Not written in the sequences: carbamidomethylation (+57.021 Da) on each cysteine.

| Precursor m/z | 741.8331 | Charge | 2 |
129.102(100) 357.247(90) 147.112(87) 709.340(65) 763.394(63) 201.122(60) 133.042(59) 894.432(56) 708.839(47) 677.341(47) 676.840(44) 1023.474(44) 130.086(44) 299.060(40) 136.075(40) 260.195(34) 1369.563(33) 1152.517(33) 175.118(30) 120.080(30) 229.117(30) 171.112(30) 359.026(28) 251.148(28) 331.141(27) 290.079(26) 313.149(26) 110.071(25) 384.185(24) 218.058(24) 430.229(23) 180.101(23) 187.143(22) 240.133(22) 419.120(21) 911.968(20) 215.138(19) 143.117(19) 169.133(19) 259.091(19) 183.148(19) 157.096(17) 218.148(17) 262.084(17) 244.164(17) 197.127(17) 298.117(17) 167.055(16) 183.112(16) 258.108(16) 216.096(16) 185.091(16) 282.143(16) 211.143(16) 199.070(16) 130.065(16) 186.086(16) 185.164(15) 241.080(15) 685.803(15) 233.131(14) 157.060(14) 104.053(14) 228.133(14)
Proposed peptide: IGCEEMGGYEPLK
Probability: 99%
Error: -0.9 ppm
Cleavages seen: 9 of 12
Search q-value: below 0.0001
From protein: 3-phosphoinositide-dependent protein kinase 1 (PDPK1, A0A671WI52)
Location: 344-356
Measured neutral mass: 1481.652 Da
Residues whose order the peaks leave open: G7-E10
Matched peaks: immonium M = 104.053, y1-H2O = 129.102, y1-NH3 = 130.086, immonium C(cam) = 133.042, immonium Y = 136.075, a2 = 143.117, y1 = 147.112, b2 = 171.112, y2 = 260.195, b3 = 331.141, y3 = 357.247, int. CEE = 419.120, y7 = 763.394, y8 = 894.432, y9 = 1023.474, y10 = 1152.517, y12 = 1369.563

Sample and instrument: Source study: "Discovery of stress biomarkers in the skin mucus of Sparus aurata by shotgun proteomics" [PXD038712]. Organism(s): Sparus aurata. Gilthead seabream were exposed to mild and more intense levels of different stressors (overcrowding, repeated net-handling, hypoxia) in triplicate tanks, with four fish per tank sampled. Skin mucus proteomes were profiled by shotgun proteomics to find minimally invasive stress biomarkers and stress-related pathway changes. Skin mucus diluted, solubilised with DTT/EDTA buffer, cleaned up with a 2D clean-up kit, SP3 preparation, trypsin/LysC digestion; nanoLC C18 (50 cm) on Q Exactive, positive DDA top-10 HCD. Digestion protease: trypsin. Instrument | Q Exactive.